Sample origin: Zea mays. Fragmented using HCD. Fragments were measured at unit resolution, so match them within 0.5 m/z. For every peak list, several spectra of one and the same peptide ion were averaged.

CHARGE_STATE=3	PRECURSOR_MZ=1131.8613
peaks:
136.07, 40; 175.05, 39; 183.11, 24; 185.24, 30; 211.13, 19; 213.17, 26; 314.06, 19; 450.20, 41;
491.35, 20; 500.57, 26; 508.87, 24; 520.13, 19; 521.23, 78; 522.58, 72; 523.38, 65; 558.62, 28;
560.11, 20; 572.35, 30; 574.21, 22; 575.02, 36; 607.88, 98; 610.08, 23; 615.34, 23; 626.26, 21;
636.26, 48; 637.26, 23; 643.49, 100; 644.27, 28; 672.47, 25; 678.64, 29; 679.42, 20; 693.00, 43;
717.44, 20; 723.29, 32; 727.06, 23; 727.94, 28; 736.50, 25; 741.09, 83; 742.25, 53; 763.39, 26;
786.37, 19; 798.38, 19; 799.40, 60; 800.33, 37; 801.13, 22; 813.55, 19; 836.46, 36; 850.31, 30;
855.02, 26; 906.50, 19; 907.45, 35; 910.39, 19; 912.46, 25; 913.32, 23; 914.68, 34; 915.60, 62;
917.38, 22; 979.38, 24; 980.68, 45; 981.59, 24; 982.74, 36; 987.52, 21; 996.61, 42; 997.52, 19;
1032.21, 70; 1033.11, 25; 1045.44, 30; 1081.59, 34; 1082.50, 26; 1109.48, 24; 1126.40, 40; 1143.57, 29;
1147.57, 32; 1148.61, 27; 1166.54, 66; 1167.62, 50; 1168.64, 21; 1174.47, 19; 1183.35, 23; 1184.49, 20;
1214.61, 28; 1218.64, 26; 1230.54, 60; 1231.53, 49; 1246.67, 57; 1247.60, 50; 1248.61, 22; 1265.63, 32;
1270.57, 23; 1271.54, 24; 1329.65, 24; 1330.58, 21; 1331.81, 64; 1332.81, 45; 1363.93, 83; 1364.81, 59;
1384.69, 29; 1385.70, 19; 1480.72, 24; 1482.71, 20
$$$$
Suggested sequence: VIEDHEIAHVAAVSAGN[+0.9840]DYAVGN[+0.9840]M[+15.9949]IYDAFQR [0.98]
Chemical formula: C148H221N39O51S
Monoisotopic mass: 3392.5619 Da
Cleavages seen: 19 of 30
Order taken from the database: V1-I2, E3-E6, H9-V10, A15-D18, Y19-A20, N23-M24, F29-Q30
Ion assignments: 175.05 y1; 450.20 y3; 521.23 y4; 636.26 y5; 799.40 y6; 912.46 y7; 1174.47 y9; 1231.53 y10; 1330.58 y11; 213.17 b2; 723.29 b6; 836.46 b7; 907.45 b8; 1143.57 b10; 1214.61 b11; 607.88 b11^2+; 643.49 b12^2+; 1384.69 b13; 693.00 b13^2+; 736.50 b14^2+; 915.60 b18^2+; 917.38 y16-H2O^2+; 1270.57 y24-H2O^2+; 906.50 b18-H2O^2+; 572.35 b10^2+ or b17^3+; 136.07 immonium Y; 637.26 y5 13C; 1385.70 b13 13C